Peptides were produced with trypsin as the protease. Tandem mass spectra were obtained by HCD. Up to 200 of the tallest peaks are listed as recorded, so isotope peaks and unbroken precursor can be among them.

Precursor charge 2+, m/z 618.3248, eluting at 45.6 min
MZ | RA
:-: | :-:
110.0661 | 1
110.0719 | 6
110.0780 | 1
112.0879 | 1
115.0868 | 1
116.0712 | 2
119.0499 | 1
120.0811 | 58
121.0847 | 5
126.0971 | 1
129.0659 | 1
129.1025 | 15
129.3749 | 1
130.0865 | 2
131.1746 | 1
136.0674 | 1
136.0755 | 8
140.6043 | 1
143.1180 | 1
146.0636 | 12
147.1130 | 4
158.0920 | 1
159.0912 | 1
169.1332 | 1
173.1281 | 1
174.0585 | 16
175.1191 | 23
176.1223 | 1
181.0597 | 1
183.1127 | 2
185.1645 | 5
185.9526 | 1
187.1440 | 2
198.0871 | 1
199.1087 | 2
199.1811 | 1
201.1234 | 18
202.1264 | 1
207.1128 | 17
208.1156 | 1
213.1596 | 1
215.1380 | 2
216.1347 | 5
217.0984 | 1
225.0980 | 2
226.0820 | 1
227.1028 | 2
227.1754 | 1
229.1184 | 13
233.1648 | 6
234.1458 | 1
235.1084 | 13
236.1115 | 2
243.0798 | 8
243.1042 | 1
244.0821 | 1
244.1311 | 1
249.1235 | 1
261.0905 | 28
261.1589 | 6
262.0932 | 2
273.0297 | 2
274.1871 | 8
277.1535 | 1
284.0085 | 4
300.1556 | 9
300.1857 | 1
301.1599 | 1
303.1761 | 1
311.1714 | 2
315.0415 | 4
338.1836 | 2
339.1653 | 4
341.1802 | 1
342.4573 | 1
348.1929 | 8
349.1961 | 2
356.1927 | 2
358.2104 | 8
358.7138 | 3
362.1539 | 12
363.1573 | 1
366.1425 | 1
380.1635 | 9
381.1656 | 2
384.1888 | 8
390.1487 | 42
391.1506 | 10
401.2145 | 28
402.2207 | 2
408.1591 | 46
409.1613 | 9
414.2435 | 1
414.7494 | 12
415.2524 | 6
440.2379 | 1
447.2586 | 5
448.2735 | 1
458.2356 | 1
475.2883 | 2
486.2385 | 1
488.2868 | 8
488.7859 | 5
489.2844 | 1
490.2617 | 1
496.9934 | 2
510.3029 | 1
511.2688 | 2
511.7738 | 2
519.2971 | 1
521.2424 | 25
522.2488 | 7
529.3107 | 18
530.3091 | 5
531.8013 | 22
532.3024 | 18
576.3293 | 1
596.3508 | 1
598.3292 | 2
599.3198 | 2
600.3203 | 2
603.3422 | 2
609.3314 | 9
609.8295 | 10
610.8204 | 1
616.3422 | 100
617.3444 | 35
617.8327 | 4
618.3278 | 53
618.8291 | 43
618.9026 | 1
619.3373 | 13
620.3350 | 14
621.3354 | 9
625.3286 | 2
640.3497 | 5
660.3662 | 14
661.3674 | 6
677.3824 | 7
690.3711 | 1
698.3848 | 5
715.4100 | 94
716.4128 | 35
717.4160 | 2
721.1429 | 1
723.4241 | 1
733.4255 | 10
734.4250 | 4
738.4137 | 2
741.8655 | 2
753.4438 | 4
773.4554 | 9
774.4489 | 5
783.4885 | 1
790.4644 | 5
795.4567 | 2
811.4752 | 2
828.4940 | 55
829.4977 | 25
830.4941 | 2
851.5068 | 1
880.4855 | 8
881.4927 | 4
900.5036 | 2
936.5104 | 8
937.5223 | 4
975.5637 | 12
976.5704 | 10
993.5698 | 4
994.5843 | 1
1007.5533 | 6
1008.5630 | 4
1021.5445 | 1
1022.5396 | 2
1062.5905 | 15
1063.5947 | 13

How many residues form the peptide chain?
10 residues long.

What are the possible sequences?
[+42.0106]-MSFLVSKPER, probability 99%

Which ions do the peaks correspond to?
m/z 175.1191: y1
m/z 401.2145: y3
m/z 529.3107: y4
m/z 616.3422: y5
m/z 715.4100: y6
m/z 358.2104: y6(2+)
m/z 828.4940: y7
m/z 414.7494: y7(2+)
m/z 975.5637: y8
m/z 488.2868: y8(2+)
m/z 1062.5905: y9
m/z 531.8013: y9(2+)
m/z 174.0585: b1
m/z 261.0905: b2
m/z 408.1591: b3
m/z 521.2424: b4
m/z 158.0920: y1-NH3
m/z 384.1888: y3-NH3
m/z 598.3292: y5-H2O
m/z 599.3198: y5-NH3
m/z 698.3848: y6-NH3
m/z 811.4752: y7-NH3
m/z 243.0798: b2-H2O
m/z 390.1487: b3-H2O
m/z 458.2356: b8-NH3(2+)
m/z 146.0636: a1
m/z 380.1635: a3
m/z 618.3278: p(2+)
m/z 185.1645: internal-LV-CO
m/z 199.1087: internal-PE-CO
m/z 207.1128: internal-SF-CO
m/z 213.1596: internal-LV
m/z 216.1347: internal-SK
m/z 217.0984: internal-SF-H2O
m/z 227.1028: internal-PE
m/z 233.1648: internal-FL-CO
m/z 235.1084: internal-SF
m/z 261.1589: internal-FL
m/z 348.1929: internal-SFL
m/z 447.2586: internal-SFLV
m/z 112.0879: imm. R-NH3
m/z 120.0811: imm. F
m/z 121.0847: imm. F 13C
m/z 176.1223: y1 13C
m/z 208.1156: internal-SF-CO 13C
m/z 236.1115: internal-SF 13C
m/z 244.0821: b2-H2O 13C
m/z 262.0932: b2 13C
m/z 349.1961: internal-SFL 13C
m/z 358.7138: y6(2+) 13C
m/z 381.1656: a3 13C
m/z 391.1506: b3-H2O 13C
m/z 402.2207: y3 13C
m/z 409.1613: b3 13C
m/z 415.2524: y7(2+) 13C
m/z 488.7859: y8(2+) 13C
m/z 489.2844: y8(2+) 13C2
m/z 522.2488: b4 13C
m/z 530.3091: y4 13C
m/z 532.3024: y9(2+) 13C
m/z 600.3203: y5-NH3 13C
m/z 617.3444: y5 13C
m/z 618.8291: p(2+) 13C
m/z 716.4128: y6 13C
m/z 717.4160: y6 13C2
m/z 829.4977: y7 13C
m/z 830.4941: y7 13C2
m/z 976.5704: y8 13C
m/z 1063.5947: y9 13C

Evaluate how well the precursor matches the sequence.
m/z (calc) = 618.3263; error = -2.4 ppm.